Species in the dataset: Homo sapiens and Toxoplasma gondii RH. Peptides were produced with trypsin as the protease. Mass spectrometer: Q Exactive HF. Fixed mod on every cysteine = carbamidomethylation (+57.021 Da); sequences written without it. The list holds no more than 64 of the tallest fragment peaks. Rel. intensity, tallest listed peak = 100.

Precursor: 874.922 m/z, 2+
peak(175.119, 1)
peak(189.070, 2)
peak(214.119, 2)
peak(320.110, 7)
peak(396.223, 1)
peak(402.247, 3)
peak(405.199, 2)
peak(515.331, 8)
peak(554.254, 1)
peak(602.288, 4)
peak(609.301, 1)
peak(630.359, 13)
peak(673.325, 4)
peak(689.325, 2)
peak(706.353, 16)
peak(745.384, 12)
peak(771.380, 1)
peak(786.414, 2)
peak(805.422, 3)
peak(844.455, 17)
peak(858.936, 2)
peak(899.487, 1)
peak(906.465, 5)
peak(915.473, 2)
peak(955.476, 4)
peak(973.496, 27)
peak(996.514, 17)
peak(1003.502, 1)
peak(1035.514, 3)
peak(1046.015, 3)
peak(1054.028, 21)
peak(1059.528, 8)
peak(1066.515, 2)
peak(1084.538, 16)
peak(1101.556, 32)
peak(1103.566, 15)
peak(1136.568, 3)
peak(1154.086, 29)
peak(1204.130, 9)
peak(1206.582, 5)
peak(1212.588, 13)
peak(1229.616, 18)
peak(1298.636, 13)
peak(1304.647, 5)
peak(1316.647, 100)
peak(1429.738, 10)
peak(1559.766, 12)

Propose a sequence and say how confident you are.
MGMISQQEVDDIVQR
Reliability: confident, 99%
Runners-up: n/a

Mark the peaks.
175.119: y1 | 189.070: b2 | 320.110: b3 | 402.247: y3 | 515.331: y4 | 630.359: y5 | 745.384: y6 | 844.455: y7 | 973.496: y8 | 1084.538: y9-NH3 | 1101.556: y9 | 1212.588: y10-NH3 | 1229.616: y10 | 1298.636: y11-H2O | 1316.647: y11 | 1429.738: y12
Likely interfering peptide: VNVTVDYIRPASPATETVPAFSER/3 at m/z 873.79, with 214.119: b2 | 609.301: y5 | 706.353: y6 | 805.422: y7 | 906.465: y8 | 1035.514: y9 | 1136.568: y10 | 1304.647: y12 | 1559.766: y15